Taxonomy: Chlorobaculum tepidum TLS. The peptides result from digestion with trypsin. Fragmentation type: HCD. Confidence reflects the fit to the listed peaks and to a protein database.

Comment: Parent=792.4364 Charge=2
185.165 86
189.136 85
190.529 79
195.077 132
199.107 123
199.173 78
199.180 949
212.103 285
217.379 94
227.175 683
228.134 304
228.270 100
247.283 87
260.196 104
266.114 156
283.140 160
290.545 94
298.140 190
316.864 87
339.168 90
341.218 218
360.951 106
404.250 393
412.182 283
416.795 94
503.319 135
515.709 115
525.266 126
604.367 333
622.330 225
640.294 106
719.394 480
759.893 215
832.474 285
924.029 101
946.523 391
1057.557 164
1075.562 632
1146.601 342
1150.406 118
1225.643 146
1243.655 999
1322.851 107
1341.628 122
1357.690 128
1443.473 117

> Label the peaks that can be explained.
1243.655 -> y(12) | 199.180 -> a(2) | 227.175 -> b(2) | 1075.562 -> y(10) | 719.394 -> y(7) | 404.250 -> y(4) | 946.523 -> y(9) | 1146.601 -> y(11) | 604.367 -> y(6) | 228.134 -> LN internal | 832.474 -> y(8) | 212.103 -> NP internal | 412.182 -> NPAE internal | 622.330 -> y(12)^2+ | 341.218 -> b(3) | 298.140 -> PAE internal | 1057.557 -> y(10)-18 | 283.140 -> NPA internal | 1225.643 -> y(12)-18 | 503.319 -> y(5) | 1357.690 -> y(13) | 525.266 -> PAENL internal | 640.294 -> PAENLD internal | 260.196 -> y(2)

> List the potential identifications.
{"LLNPAENLDTVGSIK": "very strong"}